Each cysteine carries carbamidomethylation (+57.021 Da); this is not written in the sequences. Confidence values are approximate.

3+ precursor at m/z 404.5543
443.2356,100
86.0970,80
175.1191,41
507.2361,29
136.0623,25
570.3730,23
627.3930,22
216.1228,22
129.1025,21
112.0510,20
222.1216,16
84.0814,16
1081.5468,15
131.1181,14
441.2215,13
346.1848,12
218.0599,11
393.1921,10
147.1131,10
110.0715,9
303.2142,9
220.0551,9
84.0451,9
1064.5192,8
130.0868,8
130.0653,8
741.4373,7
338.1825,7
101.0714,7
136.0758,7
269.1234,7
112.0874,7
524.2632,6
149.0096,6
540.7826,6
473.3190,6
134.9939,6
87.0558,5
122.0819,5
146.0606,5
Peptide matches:
1. LQDNNGPAVKR - high, 99%
Modifications: none | Calculated monoisotopic mass: 1210.6418 Da | Precursor mass error: -0.6 ppm | From protein: tRNA:m(4)X modification enzyme TRM13 (TRM13, Q12383) | Protein positions: 2-12 | Neutral mass: 1210.641 Da | Order taken from the database: L1-N4, A8-V9
Identified fragments:
- 175.12: y1
- 303.21: y2
- 473.32: y4
- 570.37: y5
- 627.39: y6
- 741.44: y7
- 1081.55: y10-17
- 540.78: y10-18(2+)
- 269.12: NGP internal
- 84.05: Imm-Q-17
- 84.08: Imm-K-17
- 86.10: Imm-L/I
- 87.06: Imm-N
- 101.07: Imm-Q
- 112.09: Imm-R-17

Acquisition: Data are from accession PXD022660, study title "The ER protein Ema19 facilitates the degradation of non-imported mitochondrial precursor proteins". Species listed for the study: Chlamydomonas reinhardtii and Saccharomyces cerevisiae. Enzymatic digestion was performed using trypsin. Measurements were performed with Q Exactive HF as the instrument. The peak lists were processed by MaxQuant, which moves fragments of known charge to their 1+ m/z.